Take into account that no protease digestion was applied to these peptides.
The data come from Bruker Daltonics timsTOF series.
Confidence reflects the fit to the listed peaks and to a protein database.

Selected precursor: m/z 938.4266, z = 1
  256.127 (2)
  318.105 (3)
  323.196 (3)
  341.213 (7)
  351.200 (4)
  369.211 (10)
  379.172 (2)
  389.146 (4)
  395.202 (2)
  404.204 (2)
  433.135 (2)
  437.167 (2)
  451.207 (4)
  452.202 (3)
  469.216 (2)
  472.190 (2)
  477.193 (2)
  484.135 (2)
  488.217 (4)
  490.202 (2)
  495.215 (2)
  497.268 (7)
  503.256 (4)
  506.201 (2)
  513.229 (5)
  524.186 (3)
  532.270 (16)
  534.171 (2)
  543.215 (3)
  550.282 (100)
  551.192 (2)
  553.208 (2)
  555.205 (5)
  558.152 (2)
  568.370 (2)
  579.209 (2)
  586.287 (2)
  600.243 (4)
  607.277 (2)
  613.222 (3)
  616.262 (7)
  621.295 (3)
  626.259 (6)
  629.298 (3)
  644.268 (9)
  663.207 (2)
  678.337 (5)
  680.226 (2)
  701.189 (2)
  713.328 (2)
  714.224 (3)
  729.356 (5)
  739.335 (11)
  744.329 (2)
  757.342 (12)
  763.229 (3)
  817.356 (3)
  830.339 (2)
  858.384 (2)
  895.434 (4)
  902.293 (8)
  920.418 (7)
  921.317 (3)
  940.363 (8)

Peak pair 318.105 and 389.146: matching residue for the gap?
The residue mass of alanine (A) is 71.037, which matches the gap of 71.041.

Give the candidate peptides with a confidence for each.
MEGAPGTLY (almost certain)

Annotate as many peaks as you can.
- y5, 550.282
- y5-H2O, 532.270
- b8, 757.342
- b8-H2O, 739.335
- int PGTL, 369.211
- b7, 644.268
- prec-H2O, 920.418
- a7, 616.262
- b7-H2O, 626.259
- a8, 729.356
- y7, 678.337
- b4, 389.146
- b3, 318.105
- b6, 543.215
- int PGT, 256.127

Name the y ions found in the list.
y5 and y7.